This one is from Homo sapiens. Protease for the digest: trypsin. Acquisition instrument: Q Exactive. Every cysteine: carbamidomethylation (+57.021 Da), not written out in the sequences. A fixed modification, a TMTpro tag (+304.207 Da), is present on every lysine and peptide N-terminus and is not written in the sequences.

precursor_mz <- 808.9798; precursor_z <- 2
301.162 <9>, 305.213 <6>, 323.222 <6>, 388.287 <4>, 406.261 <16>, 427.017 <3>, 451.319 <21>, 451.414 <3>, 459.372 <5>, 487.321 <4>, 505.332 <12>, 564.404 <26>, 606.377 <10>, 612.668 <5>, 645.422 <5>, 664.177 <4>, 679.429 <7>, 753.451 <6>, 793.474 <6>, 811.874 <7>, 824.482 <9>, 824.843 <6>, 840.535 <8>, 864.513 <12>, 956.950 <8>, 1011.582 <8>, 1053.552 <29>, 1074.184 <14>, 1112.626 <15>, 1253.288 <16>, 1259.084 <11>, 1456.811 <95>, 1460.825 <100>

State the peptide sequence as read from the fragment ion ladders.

From precursor m/z 808.9798 and charge 2+, the neutral mass comes to 1615.945 Da.

y series, C-terminal end first, starting from the mass of water plus a proton (19.018):
y1 451.319: +432.301 = K(+304.21)
y2 564.404: +113.085 = L/I
y3 679.429: +115.025 = D
y4 793.474: +114.045 = N
y5 864.513: +71.039 = A
y6 1011.582: +147.069 = F
y7 1112.626: +101.044 = T
From the end of the y ladder to the whole peptide (MH+): 504.33 = possibly L/I + S, or T + V, after taking off the terminal +304.21

b series | from N-terminus | start H+ (1.007):
b1 406.261: +405.254 = T with the terminal +304.21
b2 505.332: +99.071 = V
b3 606.377: +101.045 = T
b4 753.451: +147.074 = F
b5 824.482: +71.031 = A
b7 1053.552: +229.070 = possibly D + N
Beyond the last b ion, up to the whole peptide (MH+, less water): 545.39 = possibly K(+304.21) + L/I

The matching peptide is TVTFANDLK; 1615.943 Da is its calculated mass. The masses do not tell L from I, so that choice is not read from the ladders.

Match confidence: very high
Fragment annotation:
305.21,intact tag
406.26,b1
451.32,y1
487.32,b2-18
505.33,b2
564.40,y2
606.38,b3
679.43,y3
753.45,b4
793.47,y4
824.48,b5
864.51,y5
1011.58,y6
1053.55,b7
1112.63,y7